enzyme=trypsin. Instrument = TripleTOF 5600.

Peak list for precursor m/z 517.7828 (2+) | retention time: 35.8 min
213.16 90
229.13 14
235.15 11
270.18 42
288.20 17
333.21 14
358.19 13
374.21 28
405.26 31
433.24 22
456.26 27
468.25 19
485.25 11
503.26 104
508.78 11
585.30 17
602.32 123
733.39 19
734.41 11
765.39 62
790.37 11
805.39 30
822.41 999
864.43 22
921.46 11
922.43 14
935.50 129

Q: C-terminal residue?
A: It is arginine (R).

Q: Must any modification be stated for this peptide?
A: No reportable modification.

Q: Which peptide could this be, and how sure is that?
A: VLGYVEQAR - 0.99

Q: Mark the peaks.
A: 213.16: b2; 229.13: y2-NH3; 270.18: b3; 374.21: y3; 433.24: b4; 468.25: y8++; 485.25: y4-H2O; 503.26: y4; 508.78: precursor-H2O++; 585.30: y5-NH3; 602.32: y5; 765.39: y6; 805.39: y7-NH3; 822.41: y7; 935.50: y8

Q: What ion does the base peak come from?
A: Ion: y7. m/z: 822.41. Corresponds to the last 7 residues (GYVEQAR), charge 1+.

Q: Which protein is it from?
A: Aldehyde dehydrogenase 9 family, member A1b (A0A8C7VQJ1), residues 364 to 372; it is shared, with other genes numbering 5.

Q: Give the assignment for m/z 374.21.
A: mz=374.21; ion=y3; description=the last 3 residues (QAR), charge 1+

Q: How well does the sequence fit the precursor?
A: Theoretical m/z = 517.7851, thus error = -4.4 ppm.